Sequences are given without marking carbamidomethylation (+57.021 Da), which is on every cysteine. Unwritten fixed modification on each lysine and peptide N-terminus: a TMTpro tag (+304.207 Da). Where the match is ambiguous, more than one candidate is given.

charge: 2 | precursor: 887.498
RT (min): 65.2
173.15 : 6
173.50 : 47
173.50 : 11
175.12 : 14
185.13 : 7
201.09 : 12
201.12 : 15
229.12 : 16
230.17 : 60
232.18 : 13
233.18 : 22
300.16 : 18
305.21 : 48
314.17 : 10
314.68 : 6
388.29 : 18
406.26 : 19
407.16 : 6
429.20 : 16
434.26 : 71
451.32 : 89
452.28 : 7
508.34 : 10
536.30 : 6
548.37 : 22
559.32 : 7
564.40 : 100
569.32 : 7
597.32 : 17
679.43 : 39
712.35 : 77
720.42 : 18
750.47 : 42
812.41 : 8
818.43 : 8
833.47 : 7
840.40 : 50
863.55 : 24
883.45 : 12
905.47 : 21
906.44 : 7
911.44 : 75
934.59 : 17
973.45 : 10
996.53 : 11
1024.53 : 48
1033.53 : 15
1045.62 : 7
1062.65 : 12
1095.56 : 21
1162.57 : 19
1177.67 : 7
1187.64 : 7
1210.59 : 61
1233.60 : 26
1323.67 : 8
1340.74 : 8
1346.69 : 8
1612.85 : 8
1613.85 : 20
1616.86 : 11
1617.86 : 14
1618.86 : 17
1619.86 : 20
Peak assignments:
y1	451.32
y2	564.40
y3	679.43
y4	750.47
y5	863.55
y6	934.59
y7	1062.65
y8	1177.67
y9	1340.74
b1	434.26
b2	597.32
b3	712.35
b4	840.40
b5	911.44
b6	1024.53
b7	1095.56
b8	1210.59
b9	1323.67
y7-NH3	1045.62
a1	406.26
a2	569.32
a4	812.41
a5	883.45
a6	996.53
int(AL)	185.13
int(DL-CO)	201.12
int(DL)	229.12
int(LAD)	300.16
int(YDQ)	407.16
tag ion	305.21
Suggested sequence: EYDQALADLK
Reliability: high
Modifications: only the fixed ones
Calculated mass: 1772.9806 Da
Observed mass: 1772.981 Da

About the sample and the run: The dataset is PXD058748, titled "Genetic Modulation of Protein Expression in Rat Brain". organism=Rattus norvegicus. Recorded for this sample: material: whole brain. For digestion, trypsin was used. Peptides were fragmented with HCD and the spectra were recorded on Orbitrap Fusion.